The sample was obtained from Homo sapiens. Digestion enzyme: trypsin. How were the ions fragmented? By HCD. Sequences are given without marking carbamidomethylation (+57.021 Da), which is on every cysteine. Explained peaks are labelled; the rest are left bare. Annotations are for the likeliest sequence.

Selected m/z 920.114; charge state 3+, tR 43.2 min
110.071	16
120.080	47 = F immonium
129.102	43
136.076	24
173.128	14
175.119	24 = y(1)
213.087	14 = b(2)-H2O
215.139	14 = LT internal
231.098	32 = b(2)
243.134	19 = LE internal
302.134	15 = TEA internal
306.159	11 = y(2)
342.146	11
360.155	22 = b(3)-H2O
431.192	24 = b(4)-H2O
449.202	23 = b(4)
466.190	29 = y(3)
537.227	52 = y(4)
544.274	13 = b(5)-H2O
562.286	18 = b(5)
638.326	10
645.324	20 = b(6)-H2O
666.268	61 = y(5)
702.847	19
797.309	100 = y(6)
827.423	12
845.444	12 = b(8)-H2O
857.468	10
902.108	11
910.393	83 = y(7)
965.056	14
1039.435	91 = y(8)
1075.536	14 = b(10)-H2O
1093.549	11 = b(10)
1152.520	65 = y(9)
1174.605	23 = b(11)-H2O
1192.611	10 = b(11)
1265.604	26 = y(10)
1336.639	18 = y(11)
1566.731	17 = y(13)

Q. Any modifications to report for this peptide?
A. None.

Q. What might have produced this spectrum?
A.
1. ETFALTSLETVTEALLEIMEACMR: high, 99%

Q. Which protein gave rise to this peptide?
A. Neurofibromin (NF1, P21359), residues 2195 to 2218.

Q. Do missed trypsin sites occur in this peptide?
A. Count: 0.

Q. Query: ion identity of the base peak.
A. It is y(6) at m/z 797.309: the last 6 residues (MEACMR), charge 1+.